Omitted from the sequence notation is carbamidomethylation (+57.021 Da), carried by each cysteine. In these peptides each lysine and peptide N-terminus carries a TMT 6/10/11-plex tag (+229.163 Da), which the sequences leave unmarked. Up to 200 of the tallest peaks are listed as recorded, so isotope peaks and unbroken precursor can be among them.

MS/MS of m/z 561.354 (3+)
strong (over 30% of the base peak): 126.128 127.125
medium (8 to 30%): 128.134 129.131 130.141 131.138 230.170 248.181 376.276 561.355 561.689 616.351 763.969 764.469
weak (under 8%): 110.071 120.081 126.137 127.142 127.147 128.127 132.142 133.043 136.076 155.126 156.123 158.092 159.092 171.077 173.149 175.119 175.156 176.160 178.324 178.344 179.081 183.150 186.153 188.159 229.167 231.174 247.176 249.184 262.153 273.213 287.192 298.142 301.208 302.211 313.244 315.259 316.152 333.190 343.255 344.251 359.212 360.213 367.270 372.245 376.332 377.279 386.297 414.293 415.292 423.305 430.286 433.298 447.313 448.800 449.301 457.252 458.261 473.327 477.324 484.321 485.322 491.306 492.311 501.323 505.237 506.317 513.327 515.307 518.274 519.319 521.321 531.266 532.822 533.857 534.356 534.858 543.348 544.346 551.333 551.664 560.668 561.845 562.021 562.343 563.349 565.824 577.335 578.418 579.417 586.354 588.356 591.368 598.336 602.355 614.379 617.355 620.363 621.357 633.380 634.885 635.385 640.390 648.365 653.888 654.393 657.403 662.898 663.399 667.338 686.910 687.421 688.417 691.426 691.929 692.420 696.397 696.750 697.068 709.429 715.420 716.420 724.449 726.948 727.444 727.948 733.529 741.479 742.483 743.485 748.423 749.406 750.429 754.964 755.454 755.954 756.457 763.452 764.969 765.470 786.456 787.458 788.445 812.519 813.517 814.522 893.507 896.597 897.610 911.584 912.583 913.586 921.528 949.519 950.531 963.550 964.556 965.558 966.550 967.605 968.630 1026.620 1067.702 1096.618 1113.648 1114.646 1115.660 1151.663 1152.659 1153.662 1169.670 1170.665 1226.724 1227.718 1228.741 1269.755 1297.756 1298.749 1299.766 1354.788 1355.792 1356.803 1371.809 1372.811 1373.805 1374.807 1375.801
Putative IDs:
1) ALSDVAYKK	99%
Formula: C69[13C]12H135N14[15N]3O20
Matched intensity: 64%
Backbone bonds with an ion: 8 of 8
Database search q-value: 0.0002
Species: Homo sapiens
Stretches of unproven order: none
Explained peaks: 126.128 = tag reporter, 127.125 = tag reporter, 128.127 = tag reporter, 128.134 = tag reporter, 129.131 = tag reporter, 130.141 = tag reporter, 131.138 = tag reporter, 132.142 = tag reporter isotope, 136.076 = Y immonium, 230.170 = whole tag, 231.174 = whole tag isotope, 273.213 = a1, 298.142 = internal-LSD-18, 301.208 = b1, 302.211 = b1 isotope, 316.152 = internal-LSD, 367.270 = y2^2, 376.276 = y1, 377.279 = y1 isotope, 386.297 = a2, 414.293 = b2, 415.292 = b2 isotope, 448.800 = y3^2, 449.301 = y3^2 isotope, 473.327 = a3, 484.321 = y4^2, 501.323 = b3, 533.857 = y5^2, 534.356 = y5^2 isotope, 534.858 = y5^2 2nd isotope, 561.355 = p^3, 561.689 = p^3 isotope, 562.021 = p^3 2nd isotope, 588.356 = a4, 591.368 = y6^2, 598.336 = b4-18, 616.351 = b4, 617.355 = b4 isotope, 634.885 = y7^2, 635.385 = y7^2 isotope, 653.888 = b8^2, 654.393 = b8^2 isotope, 687.421 = a5, 691.426 = y8^2, 691.929 = y8^2 isotope, 715.420 = b5, 716.420 = b5 isotope, 733.529 = y2, 786.456 = b6, 787.458 = b6 isotope, 896.597 = y3, 921.528 = a7, 949.519 = b7, 950.531 = b7 isotope

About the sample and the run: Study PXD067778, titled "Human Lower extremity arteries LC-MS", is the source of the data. Sample source (organism): Homo sapiens. Recorded for this sample: material: lower extremity artery. The proteins had been digested by trypsin. Instrument used: TripleTOF 5600. Fragmentation used: HCD.